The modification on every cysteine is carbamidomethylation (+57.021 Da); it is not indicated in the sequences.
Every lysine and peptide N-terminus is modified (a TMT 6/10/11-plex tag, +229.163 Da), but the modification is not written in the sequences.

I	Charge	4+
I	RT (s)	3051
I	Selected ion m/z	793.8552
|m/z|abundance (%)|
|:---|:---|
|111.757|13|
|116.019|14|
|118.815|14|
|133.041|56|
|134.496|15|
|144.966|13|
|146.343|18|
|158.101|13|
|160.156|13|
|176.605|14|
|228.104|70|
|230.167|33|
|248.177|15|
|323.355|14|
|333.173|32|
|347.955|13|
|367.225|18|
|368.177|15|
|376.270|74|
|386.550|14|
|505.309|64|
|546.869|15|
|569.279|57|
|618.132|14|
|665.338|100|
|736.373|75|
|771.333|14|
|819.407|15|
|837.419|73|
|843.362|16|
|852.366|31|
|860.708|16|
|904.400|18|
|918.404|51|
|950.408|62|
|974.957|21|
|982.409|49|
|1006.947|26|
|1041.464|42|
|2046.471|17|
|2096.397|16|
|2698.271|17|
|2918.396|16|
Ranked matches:
#1 HSDM(ox)PEEM(ox)RVETMELCVTACEK, 0.85
PTMs: oxidation on M4 and oxidation on M8 | Matched intensity: 53% | Bond coverage: 9 of 21 | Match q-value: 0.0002 | Neutral mass: 3171.392 Da
Assignments:
mz,ion
665.338,y3
736.373,y4
376.270,y1
837.419,y5
505.309,y2
569.279,b3
133.041,imm(C(cam))
982.409,b14++
230.167,tag ion
333.173,y3++
852.366,b12++
367.225,b1
843.362,b12-H2O++
819.407,y5-H2O

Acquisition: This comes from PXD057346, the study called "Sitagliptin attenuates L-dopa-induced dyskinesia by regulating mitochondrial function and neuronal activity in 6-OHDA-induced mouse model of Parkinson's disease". The material is from Mus musculus. The sample: run type: fraction series; material: striatum; mixed conditions: vehicle + L-dopa and sitagliptin + L-dopa; fraction: fraction 09. The proteins had been digested by trypsin. Fragmentation by HCD; spectra measured on Orbitrap Exploris 240.